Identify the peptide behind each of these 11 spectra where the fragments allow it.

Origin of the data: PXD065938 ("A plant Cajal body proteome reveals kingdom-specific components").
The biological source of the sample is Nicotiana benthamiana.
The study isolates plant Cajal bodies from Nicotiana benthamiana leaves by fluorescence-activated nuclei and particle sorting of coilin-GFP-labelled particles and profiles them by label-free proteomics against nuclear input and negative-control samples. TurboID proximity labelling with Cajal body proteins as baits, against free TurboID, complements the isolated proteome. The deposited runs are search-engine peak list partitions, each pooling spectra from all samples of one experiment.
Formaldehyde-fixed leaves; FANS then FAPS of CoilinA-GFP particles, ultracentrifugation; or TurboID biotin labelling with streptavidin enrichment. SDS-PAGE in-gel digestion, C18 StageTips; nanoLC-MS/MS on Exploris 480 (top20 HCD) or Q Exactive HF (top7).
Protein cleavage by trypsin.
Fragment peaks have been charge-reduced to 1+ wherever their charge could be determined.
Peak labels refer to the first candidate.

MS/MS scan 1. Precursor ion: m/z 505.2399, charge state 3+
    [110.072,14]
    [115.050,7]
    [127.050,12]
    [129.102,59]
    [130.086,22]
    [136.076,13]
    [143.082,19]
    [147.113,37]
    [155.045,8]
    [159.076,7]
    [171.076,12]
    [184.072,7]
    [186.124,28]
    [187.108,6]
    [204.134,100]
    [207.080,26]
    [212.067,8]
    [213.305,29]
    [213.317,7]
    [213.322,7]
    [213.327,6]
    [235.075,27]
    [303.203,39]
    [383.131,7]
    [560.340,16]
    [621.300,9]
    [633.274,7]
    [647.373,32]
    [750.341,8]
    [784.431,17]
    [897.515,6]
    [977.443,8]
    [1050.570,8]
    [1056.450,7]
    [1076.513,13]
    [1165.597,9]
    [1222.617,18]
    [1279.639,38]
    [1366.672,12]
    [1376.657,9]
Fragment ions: 147.113 y1 | 204.134 y2 | 303.203 y3 | 560.340 y6 | 647.373 y7 | 784.431 y8 | 897.515 y9 | 1050.570 y10 | 1165.597 y11 | 1222.617 y12 | 1279.639 y13 | 1366.672 y14 | 235.075 b2 | 129.102 y1-H2O | 130.086 y1-NH3 | 186.124 y2-H2O | 187.108 y2-NH3 | 171.076 b2-CH4SO | 207.080 a2 | 115.050 internal GG | 159.076 internal GT | 383.131 internal GGDH[+15.9949] | 110.072 H immonium
Interpretation: M[+15.9949]SGGDH[+15.9949]IHSGTVVGK
Match confidence: fairly high
Mods: oxidation on M1 and oxidation on H6 | Cleavages seen: 12 of 14 | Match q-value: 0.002 | Neutral mass: 1512.698 Da

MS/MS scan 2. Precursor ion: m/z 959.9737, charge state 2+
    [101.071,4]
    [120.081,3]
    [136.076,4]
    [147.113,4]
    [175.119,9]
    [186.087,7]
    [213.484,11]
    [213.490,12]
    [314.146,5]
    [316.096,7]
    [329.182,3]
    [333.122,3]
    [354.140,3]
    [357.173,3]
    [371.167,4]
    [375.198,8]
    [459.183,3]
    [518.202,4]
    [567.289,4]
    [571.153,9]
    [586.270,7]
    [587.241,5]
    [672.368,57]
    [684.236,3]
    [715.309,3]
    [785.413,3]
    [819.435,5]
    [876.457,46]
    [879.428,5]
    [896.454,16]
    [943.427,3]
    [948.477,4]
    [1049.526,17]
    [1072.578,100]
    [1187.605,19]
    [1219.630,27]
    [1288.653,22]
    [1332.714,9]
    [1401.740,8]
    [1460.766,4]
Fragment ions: 175.119 y1 | 375.198 y3 | 672.368 y6 | 819.435 y7 | 876.457 y8 | 1072.578 y10 | 186.087 b2 | 314.146 b3 | 371.167 b4 | 354.140 b4-NH3 | 101.071 Q immonium | 120.081 F immonium
Interpretation: ANQGMLTEPVGFPSIAER at M+2
Match confidence: medium
Could also be: ANQ[+0.9840]GMLTEPVGFPSIAER at M+1 (very low); AN[+0.9840]QGMLTEPVGFPSIAER at M+1 (very low)
The extra dalton could be deamidation or an isotope peak.
Neutral mass: 1917.933 Da (M+2 peak)

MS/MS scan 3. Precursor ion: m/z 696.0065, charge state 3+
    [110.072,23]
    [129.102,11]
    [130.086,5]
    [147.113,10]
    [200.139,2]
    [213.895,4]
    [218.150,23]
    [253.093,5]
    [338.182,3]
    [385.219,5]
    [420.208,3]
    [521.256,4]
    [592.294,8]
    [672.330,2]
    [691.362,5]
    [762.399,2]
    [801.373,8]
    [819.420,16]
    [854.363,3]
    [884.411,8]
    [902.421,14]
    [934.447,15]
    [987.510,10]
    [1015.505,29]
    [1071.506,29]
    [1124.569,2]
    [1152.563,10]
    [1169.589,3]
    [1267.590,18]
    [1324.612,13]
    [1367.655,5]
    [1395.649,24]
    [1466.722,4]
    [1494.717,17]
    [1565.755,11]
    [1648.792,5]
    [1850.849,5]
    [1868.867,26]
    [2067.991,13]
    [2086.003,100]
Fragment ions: -
Interpretation: not identified
Neutral mass: 2084.998 Da

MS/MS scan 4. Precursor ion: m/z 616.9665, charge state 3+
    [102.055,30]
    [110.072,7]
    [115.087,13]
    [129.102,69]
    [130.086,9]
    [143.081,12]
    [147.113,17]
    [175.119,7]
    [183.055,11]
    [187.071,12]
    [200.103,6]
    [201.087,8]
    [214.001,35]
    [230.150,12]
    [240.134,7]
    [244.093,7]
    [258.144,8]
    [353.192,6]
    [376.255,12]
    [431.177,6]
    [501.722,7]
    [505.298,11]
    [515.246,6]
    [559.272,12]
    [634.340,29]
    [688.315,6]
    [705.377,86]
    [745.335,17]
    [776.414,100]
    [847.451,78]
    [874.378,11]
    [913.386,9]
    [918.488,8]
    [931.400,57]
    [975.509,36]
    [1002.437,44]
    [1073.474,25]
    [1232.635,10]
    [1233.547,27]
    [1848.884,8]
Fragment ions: 147.113 y1 | 376.255 y3 | 505.298 y4 | 634.340 y5 | 705.377 y6 | 353.192 y6++ | 776.414 y7 | 847.451 y8 | 918.488 y9 | 931.400 b9 | 1002.437 b10 | 501.722 b10++ | 1073.474 b11 | 129.102 y1-H2O | 130.086 y1-NH3 | 913.386 b9-H2O | 102.055 a1 | 1848.884 precursor | 115.087 internal AA-CO | 143.081 internal AA | 187.071 internal EG | 200.103 internal GAA | 201.087 internal AE | 230.150 internal TK | 240.134 internal KE-H2O | 244.093 internal GEG | 258.144 internal KE | 431.177 internal AEET
Interpretation: ETKEEGEGAAAAAEETKK
Match confidence: medium
Neutral mass: 1847.878 Da

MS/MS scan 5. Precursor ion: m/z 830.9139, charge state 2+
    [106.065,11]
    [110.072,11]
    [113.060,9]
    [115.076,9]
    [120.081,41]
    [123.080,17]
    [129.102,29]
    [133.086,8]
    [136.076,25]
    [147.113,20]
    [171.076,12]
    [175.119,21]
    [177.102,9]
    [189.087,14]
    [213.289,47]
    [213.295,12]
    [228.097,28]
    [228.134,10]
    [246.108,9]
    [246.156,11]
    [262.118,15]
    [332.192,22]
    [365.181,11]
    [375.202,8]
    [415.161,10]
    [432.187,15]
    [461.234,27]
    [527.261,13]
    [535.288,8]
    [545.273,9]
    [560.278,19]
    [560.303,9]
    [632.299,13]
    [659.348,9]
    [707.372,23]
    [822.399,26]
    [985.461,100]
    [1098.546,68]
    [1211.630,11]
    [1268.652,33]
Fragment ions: 147.113 y1 | 332.192 y3 | 461.234 y4 | 560.303 y5 | 707.372 y6 | 822.399 y7 | 985.461 y8 | 1098.546 y9 | 1211.630 y10 | 1268.652 y11 | 189.087 b2 | 246.108 b3 | 129.102 y1-H2O | 171.076 b2-H2O | 228.097 b3-H2O | 432.187 b5-H2O | 545.273 b6-H2O | 262.118 internal GFG | 375.202 internal GFGL | 120.081 F immonium | 136.076 Y immonium
Interpretation: STGFGLIYDFVENAK
Match confidence: medium
Neutral mass: 1659.813 Da

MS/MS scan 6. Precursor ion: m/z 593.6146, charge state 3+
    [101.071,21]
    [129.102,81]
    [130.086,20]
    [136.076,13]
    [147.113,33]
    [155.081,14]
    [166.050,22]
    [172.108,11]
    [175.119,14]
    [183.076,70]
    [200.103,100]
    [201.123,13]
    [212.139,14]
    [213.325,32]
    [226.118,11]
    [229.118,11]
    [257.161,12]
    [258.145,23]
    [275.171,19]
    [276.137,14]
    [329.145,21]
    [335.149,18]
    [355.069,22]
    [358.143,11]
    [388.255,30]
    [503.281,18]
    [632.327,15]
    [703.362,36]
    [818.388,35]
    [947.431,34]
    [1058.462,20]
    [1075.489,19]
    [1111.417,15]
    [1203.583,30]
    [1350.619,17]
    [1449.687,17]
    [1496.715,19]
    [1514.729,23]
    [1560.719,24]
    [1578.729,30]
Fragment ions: 147.113 y1 | 275.171 y2 | 388.255 y3 | 503.281 y4 | 632.327 y5 | 703.362 y6 | 818.388 y7 | 947.431 y8 | 1203.583 y10 | 1350.619 y11 | 1449.687 y12 | 1578.729 y13 | 200.103 b2 | 329.145 b3 | 129.102 y1-H2O | 130.086 y1-NH3 | 257.161 y2-H2O | 258.145 y2-NH3 | 1514.729 y13-CH4SO | 1560.719 y13-H2O | 183.076 b2-NH3 | 172.108 a2 | 201.123 internal EV-CO | 229.118 internal EV | 276.137 internal M[+15.9949]K | 101.071 Q immonium
Interpretation: AQEVM[+15.9949]KQEDAEDLQK at M+1
Match confidence: high
Mods: oxidation on M5 | Cleavages seen: 12 of 14 | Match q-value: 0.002 | Neutral mass: 1777.822 Da (M+1 peak)

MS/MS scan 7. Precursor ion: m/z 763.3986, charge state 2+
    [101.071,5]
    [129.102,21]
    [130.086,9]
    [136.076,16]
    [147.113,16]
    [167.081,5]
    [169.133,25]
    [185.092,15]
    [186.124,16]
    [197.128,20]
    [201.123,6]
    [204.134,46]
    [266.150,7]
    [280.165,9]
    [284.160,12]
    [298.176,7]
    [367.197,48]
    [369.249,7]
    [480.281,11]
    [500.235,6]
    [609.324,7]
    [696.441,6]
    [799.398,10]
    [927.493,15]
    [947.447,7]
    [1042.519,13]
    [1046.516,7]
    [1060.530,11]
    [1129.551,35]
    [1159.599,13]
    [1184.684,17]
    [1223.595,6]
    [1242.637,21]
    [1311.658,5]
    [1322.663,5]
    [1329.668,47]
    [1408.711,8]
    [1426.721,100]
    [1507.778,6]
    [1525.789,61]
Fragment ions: 147.113 y1 | 204.134 y2 | 367.197 y3 | 480.281 y4 | 609.324 y5 | 799.398 y6 | 927.493 y7 | 1042.519 y8 | 1129.551 y9 | 1242.637 y10 | 1329.668 y11 | 1426.721 y12 | 197.128 b2 | 284.160 b3 | 1046.516 b9 | 1159.599 b10 | 1322.663 b11 | 129.102 y1-H2O | 130.086 y1-NH3 | 186.124 y2-H2O | 1311.658 y11-H2O | 1408.711 y12-H2O | 266.150 b3-H2O | 169.133 a2 | 1525.789 precursor | 167.081 internal PS-H2O | 185.092 internal PS | 201.123 internal SL | 280.165 internal PSL-H2O | 298.176 internal PSL | 500.235 internal PSLSD | 136.076 Y immonium
Interpretation: VPSLSDKW[+3.9949]EIYGK
Match confidence: fairly high
Mods: oxidation to kynurenine on W8 | Cleavages seen: 12 of 12 | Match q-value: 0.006 | Neutral mass: 1524.783 Da

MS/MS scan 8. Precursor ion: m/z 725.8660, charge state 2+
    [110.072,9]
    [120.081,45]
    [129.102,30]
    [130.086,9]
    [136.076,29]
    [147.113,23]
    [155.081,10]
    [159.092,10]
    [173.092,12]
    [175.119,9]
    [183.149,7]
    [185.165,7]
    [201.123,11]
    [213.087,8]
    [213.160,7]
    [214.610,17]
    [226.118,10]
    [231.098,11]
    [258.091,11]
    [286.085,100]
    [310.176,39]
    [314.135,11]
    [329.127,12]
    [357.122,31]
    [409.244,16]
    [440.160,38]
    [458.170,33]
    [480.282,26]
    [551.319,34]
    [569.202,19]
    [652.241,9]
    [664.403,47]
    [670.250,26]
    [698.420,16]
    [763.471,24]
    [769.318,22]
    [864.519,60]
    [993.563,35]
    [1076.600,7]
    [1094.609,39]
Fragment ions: 147.113 y1 | 310.176 y2 | 409.244 y3 | 480.282 y4 | 551.319 y5 | 664.403 y6 | 763.471 y7 | 864.519 y8 | 993.563 y9 | 1094.609 y10 | 286.085 b3 | 357.122 b4 | 458.170 b5 | 129.102 y1-H2O | 130.086 y1-NH3 | 1076.600 y10-H2O | 440.160 b5-H2O | 569.202 b6-H2O | 670.250 b7-H2O | 769.318 b8-H2O | 258.091 a3 | 329.127 a4 | 155.081 internal AT-H2O | 173.092 internal AT | 185.165 internal VL-CO | 201.123 internal TV | 213.087 internal TE-H2O | 213.160 internal VL | 231.098 internal TE | 136.076 Y immonium
Interpretation: C[+39.9949]AAATETVLAAVYK
Match confidence: medium
Neutral mass: 1449.717 Da

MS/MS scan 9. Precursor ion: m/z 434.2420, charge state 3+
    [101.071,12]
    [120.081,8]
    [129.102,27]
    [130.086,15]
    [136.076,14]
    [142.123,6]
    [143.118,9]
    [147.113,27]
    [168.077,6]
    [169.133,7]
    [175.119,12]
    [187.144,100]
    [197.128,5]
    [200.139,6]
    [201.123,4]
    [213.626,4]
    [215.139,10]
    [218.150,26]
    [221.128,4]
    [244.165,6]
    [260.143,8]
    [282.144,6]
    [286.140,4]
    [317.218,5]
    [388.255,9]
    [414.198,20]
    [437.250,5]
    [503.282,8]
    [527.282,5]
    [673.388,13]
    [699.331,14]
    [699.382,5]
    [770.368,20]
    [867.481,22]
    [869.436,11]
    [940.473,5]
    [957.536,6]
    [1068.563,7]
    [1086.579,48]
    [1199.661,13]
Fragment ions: 147.113 y1 | 218.150 y2 | 317.218 y3 | 388.255 y4 | 503.282 y5 | 673.388 y7 | 957.536 y9 | 1086.579 y10 | 1199.661 y11 | 215.139 b2 | 129.102 y1-H2O | 130.086 y1-NH3 | 200.139 y2-H2O | 201.123 y2-NH3 | 1068.563 y10-H2O | 197.128 b2-H2O | 187.144 a2 | 286.140 internal GLD | 414.198 internal EK[+42.0106]N | 527.282 internal IEK[+42.0106]N | 143.118 K(ac) immonium
Interpretation: TIEK[+42.0106]NGLDAVAK
Match confidence: fairly high
Mods: acetylation on K4 | Cleavages seen: 9 of 11 | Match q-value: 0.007 | Neutral mass: 1299.704 Da

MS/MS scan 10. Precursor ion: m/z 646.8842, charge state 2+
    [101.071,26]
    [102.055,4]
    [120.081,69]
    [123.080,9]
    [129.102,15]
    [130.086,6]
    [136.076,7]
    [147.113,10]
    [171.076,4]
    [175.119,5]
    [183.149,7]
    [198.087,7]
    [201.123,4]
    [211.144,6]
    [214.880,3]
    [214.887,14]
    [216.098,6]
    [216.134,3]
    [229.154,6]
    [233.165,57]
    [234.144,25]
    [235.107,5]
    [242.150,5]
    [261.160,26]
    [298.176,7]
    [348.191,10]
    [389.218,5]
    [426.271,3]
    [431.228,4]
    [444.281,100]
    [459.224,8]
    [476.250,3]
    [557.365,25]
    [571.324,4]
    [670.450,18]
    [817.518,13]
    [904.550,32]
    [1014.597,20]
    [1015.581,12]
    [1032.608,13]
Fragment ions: 147.113 y1 | 234.144 y2 | 444.281 y4 | 557.365 y5 | 670.450 y6 | 817.518 y7 | 904.550 y8 | 1032.608 y9 | 261.160 b2 | 389.218 b3 | 476.250 b4 | 129.102 y1-H2O | 130.086 y1-NH3 | 216.134 y2-H2O | 426.271 y4-H2O | 1014.597 y9-H2O | 1015.581 y9-NH3 | 459.224 b4-NH3 | 233.165 a2 | 183.149 internal LP-CO | 198.087 internal QS-H2O | 201.123 internal IS | 211.144 internal LP | 216.098 internal QS | 235.107 internal SF | 242.150 internal LQ | 298.176 internal PIS | 348.191 internal SFL | 101.071 Q immonium | 120.081 F immonium
Interpretation: FLQSFLLPISK
Match confidence: high
Mods: none | Cleavages seen: 8 of 10 | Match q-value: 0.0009 | Neutral mass: 1291.754 Da

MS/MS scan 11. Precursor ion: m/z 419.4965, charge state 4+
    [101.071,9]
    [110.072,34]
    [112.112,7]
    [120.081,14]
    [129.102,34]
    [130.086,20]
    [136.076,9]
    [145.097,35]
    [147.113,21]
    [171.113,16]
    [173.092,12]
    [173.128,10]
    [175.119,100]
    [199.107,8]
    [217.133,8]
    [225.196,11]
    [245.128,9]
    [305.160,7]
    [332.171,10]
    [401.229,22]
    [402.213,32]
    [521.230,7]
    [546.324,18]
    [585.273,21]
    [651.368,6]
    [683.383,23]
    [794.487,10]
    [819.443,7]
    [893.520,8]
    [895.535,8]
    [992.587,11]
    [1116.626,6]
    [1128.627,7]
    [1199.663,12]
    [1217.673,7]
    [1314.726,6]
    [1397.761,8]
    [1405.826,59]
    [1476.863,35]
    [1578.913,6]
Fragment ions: 147.113 y1 | 546.324 y5 | 895.535 y8 | 1405.826 y13 | 1476.863 y14 | 199.107 b2 | 683.383 b7 | 893.520 b9 | 992.587 b10 | 1314.726 b13 | 129.102 y1-H2O | 130.086 y1-NH3 | 1397.761 b14-H2O | 171.113 a2 | 101.071 Q immonium | 110.072 H immonium
Interpretation: PTAGSLRPIVHGQTLK
Match confidence: fairly high
Mods: none | Cleavages seen: 9 of 15 | Neutral mass: 1673.957 Da